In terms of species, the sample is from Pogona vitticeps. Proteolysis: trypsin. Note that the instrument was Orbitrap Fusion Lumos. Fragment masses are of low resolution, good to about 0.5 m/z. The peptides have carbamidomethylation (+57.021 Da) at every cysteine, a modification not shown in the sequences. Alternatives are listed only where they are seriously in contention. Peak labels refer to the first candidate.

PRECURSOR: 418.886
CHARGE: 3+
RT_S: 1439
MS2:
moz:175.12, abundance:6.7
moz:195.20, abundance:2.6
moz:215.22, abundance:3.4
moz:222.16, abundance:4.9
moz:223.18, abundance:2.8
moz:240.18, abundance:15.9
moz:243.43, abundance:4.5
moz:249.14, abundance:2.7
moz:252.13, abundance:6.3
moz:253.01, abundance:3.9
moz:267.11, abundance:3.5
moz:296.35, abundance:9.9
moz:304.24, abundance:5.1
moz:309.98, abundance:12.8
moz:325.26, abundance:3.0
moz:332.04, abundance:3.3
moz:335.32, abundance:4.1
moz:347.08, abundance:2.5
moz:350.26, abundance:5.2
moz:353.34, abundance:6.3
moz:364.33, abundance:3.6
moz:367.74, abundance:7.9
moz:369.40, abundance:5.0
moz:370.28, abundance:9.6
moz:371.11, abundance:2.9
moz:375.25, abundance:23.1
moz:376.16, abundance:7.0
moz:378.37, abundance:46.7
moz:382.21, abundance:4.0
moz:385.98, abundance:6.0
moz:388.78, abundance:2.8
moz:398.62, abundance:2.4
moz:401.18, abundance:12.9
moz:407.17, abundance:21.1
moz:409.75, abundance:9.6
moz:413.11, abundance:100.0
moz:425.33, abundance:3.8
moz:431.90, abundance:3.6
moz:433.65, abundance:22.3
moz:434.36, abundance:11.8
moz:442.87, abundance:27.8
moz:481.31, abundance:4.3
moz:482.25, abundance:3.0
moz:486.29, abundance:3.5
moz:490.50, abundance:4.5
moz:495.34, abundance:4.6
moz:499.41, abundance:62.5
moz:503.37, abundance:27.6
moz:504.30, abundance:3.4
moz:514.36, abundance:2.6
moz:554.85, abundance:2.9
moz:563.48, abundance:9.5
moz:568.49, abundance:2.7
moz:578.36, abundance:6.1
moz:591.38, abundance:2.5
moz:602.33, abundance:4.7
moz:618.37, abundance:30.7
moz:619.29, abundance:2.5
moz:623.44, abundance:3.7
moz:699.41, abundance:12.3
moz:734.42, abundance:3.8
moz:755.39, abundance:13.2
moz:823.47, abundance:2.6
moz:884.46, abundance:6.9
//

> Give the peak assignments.
175.12 y(1)
240.18 b(2)-H2O
304.24 y(2)
309.98 y(5)^2
375.25 y(3)
376.16 y(3) isotope
378.37 y(6)^2
413.11 precursor-H2O^3
433.65 y(7)-H2O^2
442.87 y(7)^2
486.29 y(4)-NH3
499.41 y(8)^2
503.37 y(4)
504.30 y(4) isotope
563.48 y(9)^2
618.37 y(5)
619.29 y(5) isotope
734.42 b(6)-H2O
755.39 y(6)
884.46 y(7)

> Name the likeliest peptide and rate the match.
EKIEHDKAER
Confidence: 99%

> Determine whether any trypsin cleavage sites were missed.
2 altogether: after K2 and K7.

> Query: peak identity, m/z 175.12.
Peak at m/z 175.12, assigned y(1): the last residue (R), charge 1+.

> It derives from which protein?
UBX domain-containing protein 1 (UBXN1, A0ABM5F560), residues 173 to 182.

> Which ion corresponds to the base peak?
The ion observed at m/z 413.11 is precursor-H2O^3. It represents the whole peptide after loss of water.